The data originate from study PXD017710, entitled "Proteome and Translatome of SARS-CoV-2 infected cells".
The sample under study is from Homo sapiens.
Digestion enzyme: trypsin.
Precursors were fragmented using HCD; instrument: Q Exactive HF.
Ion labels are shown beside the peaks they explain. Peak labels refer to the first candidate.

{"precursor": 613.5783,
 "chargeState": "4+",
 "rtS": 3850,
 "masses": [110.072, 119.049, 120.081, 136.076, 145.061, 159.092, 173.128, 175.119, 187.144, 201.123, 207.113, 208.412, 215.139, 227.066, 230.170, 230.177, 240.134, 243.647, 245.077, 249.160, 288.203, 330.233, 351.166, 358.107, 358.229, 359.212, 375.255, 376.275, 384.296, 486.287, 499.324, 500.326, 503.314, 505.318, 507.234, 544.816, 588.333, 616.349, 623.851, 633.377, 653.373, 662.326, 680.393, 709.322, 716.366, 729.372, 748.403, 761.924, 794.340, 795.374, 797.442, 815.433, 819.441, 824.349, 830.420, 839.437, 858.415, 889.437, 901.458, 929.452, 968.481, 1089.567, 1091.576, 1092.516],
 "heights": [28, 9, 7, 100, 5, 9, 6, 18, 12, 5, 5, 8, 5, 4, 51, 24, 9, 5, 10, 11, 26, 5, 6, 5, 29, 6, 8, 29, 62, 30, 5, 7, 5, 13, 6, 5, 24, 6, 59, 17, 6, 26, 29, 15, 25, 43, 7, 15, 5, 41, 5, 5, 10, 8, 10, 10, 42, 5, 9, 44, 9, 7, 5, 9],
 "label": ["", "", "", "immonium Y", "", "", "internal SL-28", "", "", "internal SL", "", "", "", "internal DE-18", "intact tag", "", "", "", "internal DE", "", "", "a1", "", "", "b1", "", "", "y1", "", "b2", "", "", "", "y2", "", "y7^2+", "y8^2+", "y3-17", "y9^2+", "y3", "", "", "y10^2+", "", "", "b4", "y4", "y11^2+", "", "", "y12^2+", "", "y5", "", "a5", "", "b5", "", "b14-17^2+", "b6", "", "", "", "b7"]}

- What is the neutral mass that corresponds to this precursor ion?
  With 1.00728 as the proton mass, (m/z − 1.00728) × 4 = 2450.284 Da.

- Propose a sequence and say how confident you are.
  1. (+229.16)-QQQDEAYLASLRADQEK(+229.16) (0.99)

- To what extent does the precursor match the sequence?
  With a calculated m/z of 613.5775, the error comes to +1.4 ppm.

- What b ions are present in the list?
  b1, b2, b4, b5, b6 and b7.